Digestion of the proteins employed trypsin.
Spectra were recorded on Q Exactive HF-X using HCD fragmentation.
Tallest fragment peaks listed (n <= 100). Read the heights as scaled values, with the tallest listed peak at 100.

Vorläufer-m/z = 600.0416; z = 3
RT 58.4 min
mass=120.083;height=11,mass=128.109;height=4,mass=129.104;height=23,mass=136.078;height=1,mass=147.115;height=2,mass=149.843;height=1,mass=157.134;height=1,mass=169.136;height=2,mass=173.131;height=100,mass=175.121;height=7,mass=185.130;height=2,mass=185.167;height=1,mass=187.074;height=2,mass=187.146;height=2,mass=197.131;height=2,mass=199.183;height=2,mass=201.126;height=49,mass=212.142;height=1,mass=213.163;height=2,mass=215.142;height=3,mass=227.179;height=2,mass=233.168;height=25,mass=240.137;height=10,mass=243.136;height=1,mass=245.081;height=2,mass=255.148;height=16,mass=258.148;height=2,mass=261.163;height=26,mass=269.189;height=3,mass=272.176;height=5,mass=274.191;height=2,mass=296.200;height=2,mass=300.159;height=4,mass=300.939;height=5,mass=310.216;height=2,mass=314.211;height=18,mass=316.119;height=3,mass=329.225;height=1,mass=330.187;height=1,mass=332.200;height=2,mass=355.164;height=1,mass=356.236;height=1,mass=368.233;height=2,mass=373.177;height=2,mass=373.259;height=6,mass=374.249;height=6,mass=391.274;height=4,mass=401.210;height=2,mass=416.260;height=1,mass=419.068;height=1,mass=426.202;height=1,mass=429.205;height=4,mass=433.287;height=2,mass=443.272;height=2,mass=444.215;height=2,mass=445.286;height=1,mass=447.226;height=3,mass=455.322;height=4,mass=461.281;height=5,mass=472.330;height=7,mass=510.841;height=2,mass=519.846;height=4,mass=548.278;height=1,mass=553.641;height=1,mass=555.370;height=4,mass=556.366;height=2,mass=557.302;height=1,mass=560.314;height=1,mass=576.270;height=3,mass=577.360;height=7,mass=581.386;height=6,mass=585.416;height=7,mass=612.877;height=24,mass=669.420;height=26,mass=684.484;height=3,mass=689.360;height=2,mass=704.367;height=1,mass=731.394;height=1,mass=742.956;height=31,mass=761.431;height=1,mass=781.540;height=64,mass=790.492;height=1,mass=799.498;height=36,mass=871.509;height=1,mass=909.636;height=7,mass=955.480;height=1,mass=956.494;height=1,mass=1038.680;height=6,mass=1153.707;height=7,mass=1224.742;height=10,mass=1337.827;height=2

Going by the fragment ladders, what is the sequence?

Given a precursor m/z of 600.0416 and a charge of 3+, the neutral mass equals 1797.103 Da.

We read the y series from the C-terminus, starting from water plus a proton (19.018):
y1 175.121: +156.103 = R
y2 274.191: +99.070 = V
y3 373.259: +99.068 = V
y4 472.330: +99.071 = V
y5 585.416: +113.086 = L/I
y6 684.484: +99.068 = V
y7 781.540: +97.056 = P
y8 909.636: +128.096 = K
y9 1038.680: +129.044 = E
y10 1153.707: +115.027 = D
y11 1224.742: +71.035 = A
y12 1337.827: +113.085 = L/I
Taking the last y ion from MH+ leaves 460.28 = a stretch that the mass alone does not identify

The b ladder begins at 1.007 (a proton) and is read from the N-terminus:
b2 201.126: +200.119 = maybe L/I + S, or T + V; order not shown
b3 314.211: +113.085 = L/I
b4 461.281: +147.070 = F

These singly charged ions give only part of the sequence: <200.119>LFLADEKPVLVVVR. Any L could be I.

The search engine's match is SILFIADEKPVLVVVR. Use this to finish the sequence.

Gap 200.119 -> SI (200.116)
Calculated mass 1797.076 Da; observed 1797.103 Da.

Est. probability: 0.99
Assignments:
- imm. F, 120.083
- int. IA-CO, 157.134
- int. PV-CO, 169.136
- a(2), 173.131
- y(1), 175.121
- int. IA, 185.130
- int. VL-CO, 185.167
- int. AD, 187.074
- int. PV, 197.131
- int. IL-CO, 199.183
- b(2), 201.126
- int. VL, 213.163
- int. IL, 227.179
- int. LF-CO, 233.168
- int. EK-H2O, 240.137
- int. DE, 245.081
- int. EK, 258.148
- int. LF, 261.163
- y(2), 274.191
- b(3)-H2O, 296.200
- int. IAD, 300.159
- int. PVL, 310.216
- b(3), 314.211
- int. ADE, 316.119
- int. FIA, 332.200
- int. DEK-H2O, 355.164
- y(3)-NH3, 356.236
- int. DEK, 373.177
- y(3), 373.259
- int. ILF, 374.249
- y(7)++, 391.274
- int. IADE, 429.205
- a(4), 433.287
- b(4)-H2O, 443.272
- int. ADEK, 444.215
- int. LFIA, 445.286
- y(8)++, 455.322
- b(4), 461.281
- y(4), 472.330
- y(9)-H2O++, 510.841
- y(9)++, 519.846
- y(10)++, 577.360
- y(5), 585.416
- y(11)++, 612.877
- y(12)++, 669.420
- y(6), 684.484
- y(13)++, 742.956
- y(7), 781.540
- y(14)-H2O++, 790.492
- y(14)++, 799.498
- y(8), 909.636
- y(9), 1038.680
- y(10), 1153.707
- y(11), 1224.742
- y(12), 1337.827